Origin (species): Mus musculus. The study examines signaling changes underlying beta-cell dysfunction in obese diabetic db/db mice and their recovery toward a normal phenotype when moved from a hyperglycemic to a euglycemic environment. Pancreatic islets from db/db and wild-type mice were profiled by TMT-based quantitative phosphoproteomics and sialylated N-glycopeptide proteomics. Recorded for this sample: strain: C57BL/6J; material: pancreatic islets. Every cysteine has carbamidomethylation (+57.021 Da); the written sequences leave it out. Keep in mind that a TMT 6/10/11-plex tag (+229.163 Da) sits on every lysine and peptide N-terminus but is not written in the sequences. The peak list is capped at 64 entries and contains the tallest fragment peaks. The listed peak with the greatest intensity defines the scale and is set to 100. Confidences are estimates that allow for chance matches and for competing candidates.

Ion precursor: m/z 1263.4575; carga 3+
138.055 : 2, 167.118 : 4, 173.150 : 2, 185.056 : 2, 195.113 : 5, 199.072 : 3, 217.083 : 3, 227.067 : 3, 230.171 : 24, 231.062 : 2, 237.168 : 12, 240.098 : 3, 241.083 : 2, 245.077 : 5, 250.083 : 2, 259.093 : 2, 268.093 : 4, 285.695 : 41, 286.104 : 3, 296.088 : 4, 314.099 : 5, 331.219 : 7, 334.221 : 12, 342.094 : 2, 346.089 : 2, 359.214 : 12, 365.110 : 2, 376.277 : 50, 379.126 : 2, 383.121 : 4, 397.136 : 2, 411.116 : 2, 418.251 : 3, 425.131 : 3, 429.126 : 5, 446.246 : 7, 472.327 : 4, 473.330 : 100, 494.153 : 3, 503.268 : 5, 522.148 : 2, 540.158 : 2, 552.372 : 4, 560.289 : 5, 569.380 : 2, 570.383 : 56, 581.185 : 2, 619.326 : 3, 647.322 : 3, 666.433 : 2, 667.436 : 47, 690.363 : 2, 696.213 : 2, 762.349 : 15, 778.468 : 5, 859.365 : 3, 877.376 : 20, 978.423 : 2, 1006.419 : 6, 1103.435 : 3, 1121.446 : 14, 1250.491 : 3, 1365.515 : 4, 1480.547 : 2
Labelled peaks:
m/z 376.277: y1 +K
m/z 473.330: y2 +P
m/z 237.168: y2 2+
m/z 570.383: y3 +P
m/z 285.695: y3 2+
m/z 667.436: y4 +P
m/z 334.221: y4 2+
m/z 359.214: b1 +E
m/z 446.246: b2 +S
m/z 503.268: b3 +G
m/z 560.289: b4 +G
m/z 647.322: b5 +S
m/z 762.349: b6 +D
m/z 877.376: b7 +D
m/z 1006.419: b8 +E
m/z 1121.446: b9 +D
m/z 1250.491: b10 +E
m/z 1365.515: b11 +D
m/z 1480.547: b12 +D
m/z 552.372: y3-H2O
m/z 778.468: y5-H2O
m/z 859.365: b7-H2O
m/z 1103.435: b9-H2O
m/z 331.219: a1
m/z 418.251: a2
m/z 619.326: a5
m/z 978.423: a8
m/z 167.118: internal-PP-CO
m/z 195.113: internal-PP
m/z 199.072: internal-ES-H2O
m/z 217.083: internal-ES
m/z 227.067: internal-DE-H2O
m/z 231.062: internal-DD
m/z 241.083: internal-EE-H2O
m/z 245.077: internal-DE
m/z 259.093: internal-EE
m/z 346.089: internal-DDD
m/z 230.171: cleaved tag
Likeliest peptide: ESGGSDDEDEDDDDDESS[+79.9663]EDS[+79.9663]EDEEPPPK, unlikely, 35% / ESGGSDDEDEDDDDDES[+79.9663]SEDS[+79.9663]EDEEPPPK, unlikely, 35% / ESGGSDDEDEDDDDDES[+79.9663]S[+79.9663]EDSEDEEPPPK, unlikely, 30%
Same sequence; the site is what is uncertain.
Protein's organism: Mus musculus
Precursor neutral mass: 3787.351 Da